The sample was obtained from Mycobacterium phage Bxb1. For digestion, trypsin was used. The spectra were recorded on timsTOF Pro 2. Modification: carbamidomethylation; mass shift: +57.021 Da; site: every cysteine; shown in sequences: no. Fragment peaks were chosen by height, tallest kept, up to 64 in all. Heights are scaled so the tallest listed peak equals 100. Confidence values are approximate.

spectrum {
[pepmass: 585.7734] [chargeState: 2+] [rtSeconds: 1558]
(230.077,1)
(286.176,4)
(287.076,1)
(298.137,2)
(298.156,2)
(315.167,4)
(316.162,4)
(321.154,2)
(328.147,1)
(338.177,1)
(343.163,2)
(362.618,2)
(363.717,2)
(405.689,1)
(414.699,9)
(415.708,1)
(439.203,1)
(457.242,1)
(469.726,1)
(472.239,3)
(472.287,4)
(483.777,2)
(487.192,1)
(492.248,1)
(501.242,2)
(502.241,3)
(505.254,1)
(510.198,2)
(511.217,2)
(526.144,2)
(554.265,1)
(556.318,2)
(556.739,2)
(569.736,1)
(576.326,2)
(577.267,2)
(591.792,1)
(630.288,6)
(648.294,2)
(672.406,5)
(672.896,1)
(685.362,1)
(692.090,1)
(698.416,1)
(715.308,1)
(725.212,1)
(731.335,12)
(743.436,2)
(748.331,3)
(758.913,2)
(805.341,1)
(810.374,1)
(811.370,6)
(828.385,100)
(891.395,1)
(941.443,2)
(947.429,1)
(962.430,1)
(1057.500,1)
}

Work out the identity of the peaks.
{"338.177": "y2+", "501.242": "y3+", "630.288": "y4+", "731.335": "y5+", "828.385": "y6+", "414.699": "y6++", "230.077": "b3+", "343.163": "b4+", "321.154": "y2-NH3+", "810.374": "y6-H2O+", "811.370": "y6-NH3+", "405.689": "y6-H2O++", "315.167": "a4+", "577.267": "p-NH3++"}

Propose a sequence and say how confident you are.
GGDIPTEYYR, very high, 99%